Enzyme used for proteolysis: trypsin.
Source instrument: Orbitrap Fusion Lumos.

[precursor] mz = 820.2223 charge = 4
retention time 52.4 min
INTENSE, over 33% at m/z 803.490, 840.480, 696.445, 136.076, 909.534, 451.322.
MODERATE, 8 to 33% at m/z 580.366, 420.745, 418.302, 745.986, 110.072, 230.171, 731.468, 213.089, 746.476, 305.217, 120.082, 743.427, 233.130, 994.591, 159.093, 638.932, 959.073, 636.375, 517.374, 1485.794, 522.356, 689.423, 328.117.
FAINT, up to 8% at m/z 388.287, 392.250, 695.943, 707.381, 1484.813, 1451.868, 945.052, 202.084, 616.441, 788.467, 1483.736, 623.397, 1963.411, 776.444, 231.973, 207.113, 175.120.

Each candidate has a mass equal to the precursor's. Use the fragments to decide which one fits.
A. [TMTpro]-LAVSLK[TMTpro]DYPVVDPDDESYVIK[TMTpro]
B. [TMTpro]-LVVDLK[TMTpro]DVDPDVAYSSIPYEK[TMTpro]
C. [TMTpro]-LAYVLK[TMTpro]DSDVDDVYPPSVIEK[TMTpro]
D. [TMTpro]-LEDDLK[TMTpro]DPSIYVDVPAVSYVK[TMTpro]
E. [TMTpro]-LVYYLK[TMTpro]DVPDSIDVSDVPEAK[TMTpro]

B; [TMTpro]-LVVDLK[TMTpro]DVDPDVAYSSIPYEK[TMTpro].

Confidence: confident
Peak annotations:
136.08 → imm. Y
213.09 → internal DP
305.22 → tag ion
328.12 → internal DPD
418.30 → b1
420.75 → y4²⁺
451.32 → y1
517.37 → b2
580.37 → y2
616.44 → b3
638.93 → b6²⁺
696.45 → b7²⁺
731.47 → b4
743.43 → y3
745.99 → b8²⁺
803.49 → b9²⁺
840.48 → y4
909.53 → b11²⁺
959.07 → b12²⁺
994.59 → b13²⁺